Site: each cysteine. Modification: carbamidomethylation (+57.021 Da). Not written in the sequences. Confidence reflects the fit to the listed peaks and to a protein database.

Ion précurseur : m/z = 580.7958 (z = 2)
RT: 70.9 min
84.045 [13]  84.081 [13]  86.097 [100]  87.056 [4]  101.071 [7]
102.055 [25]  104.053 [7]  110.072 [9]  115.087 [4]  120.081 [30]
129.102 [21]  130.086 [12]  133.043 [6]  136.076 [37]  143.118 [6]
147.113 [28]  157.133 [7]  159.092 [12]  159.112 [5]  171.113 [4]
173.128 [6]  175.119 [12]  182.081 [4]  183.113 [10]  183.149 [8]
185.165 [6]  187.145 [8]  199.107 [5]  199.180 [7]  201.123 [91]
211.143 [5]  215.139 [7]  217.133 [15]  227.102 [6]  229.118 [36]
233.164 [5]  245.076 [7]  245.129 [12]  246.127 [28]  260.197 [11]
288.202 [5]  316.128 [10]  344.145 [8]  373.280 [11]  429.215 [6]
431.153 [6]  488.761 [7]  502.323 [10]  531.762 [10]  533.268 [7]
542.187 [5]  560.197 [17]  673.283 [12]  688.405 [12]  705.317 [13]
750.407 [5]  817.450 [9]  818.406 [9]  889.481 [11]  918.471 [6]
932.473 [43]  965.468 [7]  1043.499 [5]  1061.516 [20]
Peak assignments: y1 at 147.113, y2 at 260.197, y3 at 373.280, y4 at 502.323, y5 at 688.405, y6 at 817.450, y7 at 932.473, y8 at 1061.516, b2 at 229.118, b3 at 344.145, y1-H2O at 129.102, y1-NH3 at 130.086, y8-H2O at 1043.499, a2 at 201.123, ED internal at 245.076, EW internal at 316.128, WEL internal at 429.215, DEW internal at 431.153, EDEW internal at 560.197, immonium E-H2O at 84.045, immonium K-NH3 at 84.081, immonium L/I at 86.097, immonium E at 102.055, immonium W at 159.092
Peptide call: VEDEWELIK, probability 0.99
Modifications: none; Error: +0.8 ppm; Backbone bonds with an ion: 8 of 8; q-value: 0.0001; Protein: Stress-induced-phosphoprotein 1 (GL50803_0027310, A8BX22); Residues: 358-366; Organism: Giardia intestinalis; Observed mass: 1159.577 Da

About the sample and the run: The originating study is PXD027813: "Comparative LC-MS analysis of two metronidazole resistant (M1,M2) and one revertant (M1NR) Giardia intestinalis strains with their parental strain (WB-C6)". Sample origin: Giardia lamblia ATCC 50803. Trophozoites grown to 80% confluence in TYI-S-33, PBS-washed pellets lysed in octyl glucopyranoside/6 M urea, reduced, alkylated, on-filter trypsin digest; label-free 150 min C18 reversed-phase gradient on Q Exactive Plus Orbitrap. Sample conditions: material: trophozoite cells; medium: TYI-S-33; strain: WB-C6; genotype: parental, metronidazole sensitive. For digestion, trypsin was used. For these measurements the instrument was Q Exactive Plus and fragmentation was done by HCD.